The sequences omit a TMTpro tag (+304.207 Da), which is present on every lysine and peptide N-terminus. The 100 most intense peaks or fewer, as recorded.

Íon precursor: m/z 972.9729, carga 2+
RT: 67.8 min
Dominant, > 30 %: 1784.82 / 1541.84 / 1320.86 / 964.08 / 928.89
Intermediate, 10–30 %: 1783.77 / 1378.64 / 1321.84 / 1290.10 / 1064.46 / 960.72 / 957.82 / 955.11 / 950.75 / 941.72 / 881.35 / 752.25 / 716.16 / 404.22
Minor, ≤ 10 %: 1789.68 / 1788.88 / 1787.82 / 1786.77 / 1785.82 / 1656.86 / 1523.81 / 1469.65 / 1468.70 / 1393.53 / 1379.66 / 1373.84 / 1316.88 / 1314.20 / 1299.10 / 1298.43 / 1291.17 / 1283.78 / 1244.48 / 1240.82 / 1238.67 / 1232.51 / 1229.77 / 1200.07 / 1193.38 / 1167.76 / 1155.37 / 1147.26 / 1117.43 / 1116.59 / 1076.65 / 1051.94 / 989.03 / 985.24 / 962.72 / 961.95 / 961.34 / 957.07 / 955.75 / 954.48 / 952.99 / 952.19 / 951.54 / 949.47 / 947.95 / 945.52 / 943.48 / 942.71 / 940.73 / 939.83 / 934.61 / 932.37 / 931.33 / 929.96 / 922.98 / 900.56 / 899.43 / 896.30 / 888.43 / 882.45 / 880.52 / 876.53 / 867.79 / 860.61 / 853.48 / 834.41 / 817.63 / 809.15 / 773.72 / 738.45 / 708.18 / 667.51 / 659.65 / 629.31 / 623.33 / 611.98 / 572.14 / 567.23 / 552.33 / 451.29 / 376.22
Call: VYGQESGGFSGPGENR 99%
PTMs: only the fixed ones; Elemental formula: C77[13C]7H126N22[15N]2O29; Monoisotopic mass: 1943.9298 Da; Mass error: +0.7 ppm; Intensity explained: 23%; Protein: RNA-binding protein EWS (Ewsr1, Q61545); Residues: 277-292; Organism: Mus musculus
Interpreted peaks: 376.22 [a1] | 404.22 [b1] | 567.23 [b2] | 572.14 [y5] | 629.31 [y6] | 716.16 [y7] | 752.25 [b4] | 853.48 [a5] | 881.35 [b5] | 882.45 [b5 13C] | 964.08 [p-H2O++] | 1064.46 [y11] | 1193.38 [y12] | 1229.77 [b9] | 1378.64 [y14] | 1379.66 [y14 13C] | 1541.84 [y15] | 1656.86 [b14]

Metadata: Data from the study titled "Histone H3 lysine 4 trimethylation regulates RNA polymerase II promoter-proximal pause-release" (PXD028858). The sample was prepared from Mus musculus. Sample conditions: strain: E14 embryonic stem cells, DPY30-mAID; material: cells; extract: immunoprecipitate; mixed conditions: vehicle (DMSO) 0 h and auxin 8 h; anti-RNA polymerase II and IgG control pull-downs. Peptides were generated by digestion with trypsin. Instrument and fragmentation method: Orbitrap Fusion Lumos, CID. Fragment m/z values are accurate only to about 0.5.